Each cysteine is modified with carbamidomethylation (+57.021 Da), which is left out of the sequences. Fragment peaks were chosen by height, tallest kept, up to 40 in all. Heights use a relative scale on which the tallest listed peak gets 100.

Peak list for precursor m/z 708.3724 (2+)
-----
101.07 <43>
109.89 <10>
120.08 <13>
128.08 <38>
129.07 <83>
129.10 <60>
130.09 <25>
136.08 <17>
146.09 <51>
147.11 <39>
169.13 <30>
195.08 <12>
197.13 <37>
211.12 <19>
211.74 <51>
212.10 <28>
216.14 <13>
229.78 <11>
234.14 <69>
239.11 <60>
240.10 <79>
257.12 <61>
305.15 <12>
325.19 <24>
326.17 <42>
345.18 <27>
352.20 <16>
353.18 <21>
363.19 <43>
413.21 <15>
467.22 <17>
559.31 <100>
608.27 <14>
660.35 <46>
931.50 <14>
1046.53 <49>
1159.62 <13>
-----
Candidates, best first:
- QQIDGTITPVESK, 99%
Formula: C60H102N16O23 | Monoisotopic mass: 1414.7304 Da | Error: -0.1 ppm | Explained intensity: 71% | Backbone bonds with an ion: 8 of 12 | Species: Cupriavidus necator | Measured neutral mass: 1414.730 Da
Assignments:
- a1, 101.07
- y1-H2O, 129.10
- y1-NH3, 130.09
- y1, 147.11
- int(PV-CO), 169.13
- int(PV), 197.13
- y2-H2O, 216.14
- y2, 234.14
- b2-H2O, 239.11
- b2-NH3, 240.10
- b2, 257.12
- int(PVE), 326.17
- y3-H2O, 345.18
- b3-H2O, 352.20
- b3-NH3, 353.18
- y3, 363.19
- int(PVES), 413.21
- b4-H2O, 467.22
- y5, 559.31
- y6, 660.35
- y9, 931.50
- y10, 1046.53
- y11, 1159.62

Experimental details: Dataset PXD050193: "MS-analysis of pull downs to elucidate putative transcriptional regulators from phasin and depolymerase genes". Source species: Cupriavidus necator H16. Experimental condition: strain: Re2058/pCB113 (derived from H16); material: promoter pull-down eluate from crude protein extract; medium: mineral salts medium with canola oil and urea; treatment: promoter DNA pull-down. The digesting enzyme was trypsin. Source instrument: Q Exactive HF. Where isotope peaks gave a fragment's charge, it was converted to its singly charged m/z.